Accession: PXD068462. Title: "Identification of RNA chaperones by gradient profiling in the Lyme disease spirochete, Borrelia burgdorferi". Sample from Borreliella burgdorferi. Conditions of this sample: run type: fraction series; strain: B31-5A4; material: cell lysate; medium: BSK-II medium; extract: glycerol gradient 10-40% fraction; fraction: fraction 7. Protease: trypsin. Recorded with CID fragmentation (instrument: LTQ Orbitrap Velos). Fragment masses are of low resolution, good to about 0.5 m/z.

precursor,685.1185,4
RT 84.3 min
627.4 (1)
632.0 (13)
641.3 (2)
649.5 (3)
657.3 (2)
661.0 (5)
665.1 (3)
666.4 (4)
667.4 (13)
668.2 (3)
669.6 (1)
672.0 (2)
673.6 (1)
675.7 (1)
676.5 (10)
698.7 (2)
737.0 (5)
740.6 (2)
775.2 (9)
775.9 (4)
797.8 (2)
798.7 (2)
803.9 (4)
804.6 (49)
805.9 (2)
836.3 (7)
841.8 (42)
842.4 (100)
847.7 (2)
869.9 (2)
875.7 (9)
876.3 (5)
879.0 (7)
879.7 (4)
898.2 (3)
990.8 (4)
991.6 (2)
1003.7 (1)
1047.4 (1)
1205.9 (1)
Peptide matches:
1. LTISDDLGQTTLEVFKEDGKTLVSK (prob. 0.99)
Mods: none
Elemental formula: C120H201N29O43
Mass error: +0.6 ppm
Cleavages seen: 6 of 24
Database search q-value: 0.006
Species: Borreliella burgdorferi
Observed mass: 2736.445 Da
Order not shown by the fragments: D5-L7, G8-Q9, T10-K25
Matched peaks:
ion	m/z
y12-NH3++ or y12-H2O++	667.4
y21+++	775.2
y22+++	804.6
y23+++	841.8
y24+++	875.7
y16++	898.2
y18++	990.8